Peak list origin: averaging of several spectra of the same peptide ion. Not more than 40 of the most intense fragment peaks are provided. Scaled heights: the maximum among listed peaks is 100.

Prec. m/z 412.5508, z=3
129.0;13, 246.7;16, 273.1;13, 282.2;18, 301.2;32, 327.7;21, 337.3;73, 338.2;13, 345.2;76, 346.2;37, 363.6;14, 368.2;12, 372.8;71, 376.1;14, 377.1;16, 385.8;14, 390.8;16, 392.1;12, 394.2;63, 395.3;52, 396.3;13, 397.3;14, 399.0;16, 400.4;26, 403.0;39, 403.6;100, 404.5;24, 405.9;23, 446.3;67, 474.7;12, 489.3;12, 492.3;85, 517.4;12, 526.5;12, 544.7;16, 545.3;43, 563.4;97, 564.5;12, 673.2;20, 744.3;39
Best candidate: TDASAVQAFGLR - very strong, 99%
Molecular formula: C53H86N16O18
Intensity explained: 50%
Backbone bonds with an ion: 4 of 11
Protein match: Small ribosomal subunit protein eS24A (rps2401, O13784)
Taxon: Schizosaccharomyces pombe
Annotation:
246.7  y4++
273.1  b6++
282.2  y5++
337.3  b7++
345.2  y3
372.8  b8++
446.3  b9++ or b5
474.7  b10++ or y9++
492.3  y4
545.3  b6 or y5-H2O
563.4  y5
564.5  y5 M+1
673.2  b7
744.3  b8

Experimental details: The origin of the sample is Schizosaccharomyces pombe. The spectra were recorded with CID fragmentation. Fragments were measured at unit resolution, so match them within 0.5 m/z.